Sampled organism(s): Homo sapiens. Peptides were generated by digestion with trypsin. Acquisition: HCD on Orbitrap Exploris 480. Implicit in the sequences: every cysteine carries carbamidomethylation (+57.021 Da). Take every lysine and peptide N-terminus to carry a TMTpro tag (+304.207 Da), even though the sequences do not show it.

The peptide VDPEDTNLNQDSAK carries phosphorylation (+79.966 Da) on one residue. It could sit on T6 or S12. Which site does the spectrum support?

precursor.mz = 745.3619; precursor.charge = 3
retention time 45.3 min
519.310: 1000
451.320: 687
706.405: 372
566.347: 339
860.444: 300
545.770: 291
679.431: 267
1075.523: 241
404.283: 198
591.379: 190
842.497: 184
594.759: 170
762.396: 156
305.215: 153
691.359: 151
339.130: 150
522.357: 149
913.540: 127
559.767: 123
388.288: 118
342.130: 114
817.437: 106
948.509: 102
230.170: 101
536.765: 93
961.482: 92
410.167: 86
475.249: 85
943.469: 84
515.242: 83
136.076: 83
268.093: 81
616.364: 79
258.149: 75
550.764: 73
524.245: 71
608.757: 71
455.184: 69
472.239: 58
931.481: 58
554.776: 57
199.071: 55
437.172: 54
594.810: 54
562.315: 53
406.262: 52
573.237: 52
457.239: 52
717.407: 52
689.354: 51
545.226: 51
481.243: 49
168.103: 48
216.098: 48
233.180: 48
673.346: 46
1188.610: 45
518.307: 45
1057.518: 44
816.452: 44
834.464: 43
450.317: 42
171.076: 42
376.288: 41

The evidence from y3 at 689.354, b6 at 961.482 and b7 at 1075.523 fits S12 and not T6. S12 is the modified position, so the peptide reads VDPEDTNLNQDS(+79.97)AK.

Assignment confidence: 90%
Ion assignments:
216.098,int TN
305.215,tag ion
342.130,int DPE
376.288,a1
404.283,b1
451.320,y1
519.310,b2
522.357,y2
591.379,y3-H3PO4
616.364,b3
689.354,y3
706.405,y4-H3PO4
834.464,y5-H3PO4
943.469,b6-H2O
948.509,y6-H3PO4
961.482,b6
1057.518,b7-H2O
1075.523,b7
1188.610,b8